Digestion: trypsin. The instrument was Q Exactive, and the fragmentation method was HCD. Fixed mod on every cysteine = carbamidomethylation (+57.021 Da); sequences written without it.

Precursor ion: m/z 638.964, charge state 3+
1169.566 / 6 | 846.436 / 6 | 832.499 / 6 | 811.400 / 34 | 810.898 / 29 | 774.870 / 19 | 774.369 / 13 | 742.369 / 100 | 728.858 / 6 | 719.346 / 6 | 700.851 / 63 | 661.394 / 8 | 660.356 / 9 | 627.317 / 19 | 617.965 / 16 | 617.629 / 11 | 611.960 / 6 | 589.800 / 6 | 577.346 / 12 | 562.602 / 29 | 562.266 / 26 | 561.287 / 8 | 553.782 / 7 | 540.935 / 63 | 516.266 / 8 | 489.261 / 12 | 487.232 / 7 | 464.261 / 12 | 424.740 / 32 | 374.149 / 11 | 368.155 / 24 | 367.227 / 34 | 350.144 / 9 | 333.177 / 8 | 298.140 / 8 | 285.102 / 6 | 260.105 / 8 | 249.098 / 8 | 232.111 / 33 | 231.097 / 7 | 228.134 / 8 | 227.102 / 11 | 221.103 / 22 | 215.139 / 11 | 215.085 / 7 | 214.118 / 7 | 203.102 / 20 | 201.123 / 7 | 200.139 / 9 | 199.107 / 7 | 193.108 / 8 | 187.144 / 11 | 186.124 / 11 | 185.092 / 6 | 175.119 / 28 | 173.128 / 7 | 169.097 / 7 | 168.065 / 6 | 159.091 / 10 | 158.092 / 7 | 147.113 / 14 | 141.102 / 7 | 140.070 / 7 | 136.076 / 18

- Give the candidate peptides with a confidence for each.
    TEHM[+15.9949]FFEEDRIAAFR, probability 99%

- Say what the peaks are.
  175.119: y1 +R, 464.261: y4 +AAF, 577.346: y5 +I, 367.227: y6^2 +R, 424.740: y7^2 +D, 489.261: y8^2 +E, 553.782: y9^2 +E, 627.317: y10^2 +F, 700.851: y11^2 +F, 774.369: y12^2 +M[+15.9949], 562.266: y13^3 +H, 231.097: b2 +TE, 368.155: b3 +H, 158.092: y1-NH3, 742.369: y12-CH4SO^2, 350.144: b3-H2O, 203.102: a2, 617.629: parent-CH4SO^3, 562.602: y13^3+i, 617.965: parent-CH4SO^3+i, 774.870: y12^2+i